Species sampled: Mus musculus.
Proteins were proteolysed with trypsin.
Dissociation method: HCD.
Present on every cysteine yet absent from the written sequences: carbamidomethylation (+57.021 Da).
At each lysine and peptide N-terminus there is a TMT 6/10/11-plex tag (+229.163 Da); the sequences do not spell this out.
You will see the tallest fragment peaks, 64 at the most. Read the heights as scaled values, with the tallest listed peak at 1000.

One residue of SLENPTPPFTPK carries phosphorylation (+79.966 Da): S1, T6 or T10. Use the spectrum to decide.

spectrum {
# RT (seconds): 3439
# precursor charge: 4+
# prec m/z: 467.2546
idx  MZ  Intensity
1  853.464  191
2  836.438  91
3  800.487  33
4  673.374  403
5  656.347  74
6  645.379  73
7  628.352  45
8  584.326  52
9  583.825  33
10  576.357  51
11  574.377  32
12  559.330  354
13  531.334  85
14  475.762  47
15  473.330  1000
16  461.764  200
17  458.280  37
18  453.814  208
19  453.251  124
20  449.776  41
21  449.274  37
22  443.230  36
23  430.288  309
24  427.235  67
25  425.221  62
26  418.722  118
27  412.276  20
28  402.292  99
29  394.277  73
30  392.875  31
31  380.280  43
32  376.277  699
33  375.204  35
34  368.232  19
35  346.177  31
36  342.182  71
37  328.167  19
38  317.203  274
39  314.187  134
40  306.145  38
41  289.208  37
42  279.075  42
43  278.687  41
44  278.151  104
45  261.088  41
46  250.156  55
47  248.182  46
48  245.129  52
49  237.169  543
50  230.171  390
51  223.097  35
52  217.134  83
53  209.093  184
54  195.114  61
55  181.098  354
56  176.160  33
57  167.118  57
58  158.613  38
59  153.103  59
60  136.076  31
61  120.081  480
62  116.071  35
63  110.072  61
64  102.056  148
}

Site assignment: T6 (SLENPT(ph)PPFTPK). T6 accounts for y6^2 at 458.280 and y3 at 574.377, which T10 cannot do. For b2 at 430.288, b3 at 559.330 and b4 at 673.374, T6 gives a match and placement on S1 gives none.

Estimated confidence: fairly confident
Peak identities: 473.33 is y2; 376.28 is y1; 237.17 is y2^2; 120.08 is imm(F); 673.37 is b4; 230.17 is intact tag; 559.33 is b3; 430.29 is b2; 317.20 is b1; 853.46 is b6-H3PO4; 102.06 is imm(E); 402.29 is a2; 531.33 is a3; 217.13 is internal PF-CO; 656.35 is b4-NH3; 645.38 is a4; 342.18 is internal PPF; 195.11 is internal PP; 167.12 is internal PP-CO; 245.13 is internal PF; 279.08 is internal PT(ph); 449.78 is y6-H2O^2+i; 278.69 is y3-H2O^2; 289.21 is a1; 458.28 is y6^2; 449.27 is y6-H2O^2; 443.23 is internal PPFT; 800.49 is y5-H2O; 574.38 is y3; 346.18 is internal PFT; 412.28 is b2-H2O; 328.17 is internal PFT-H2O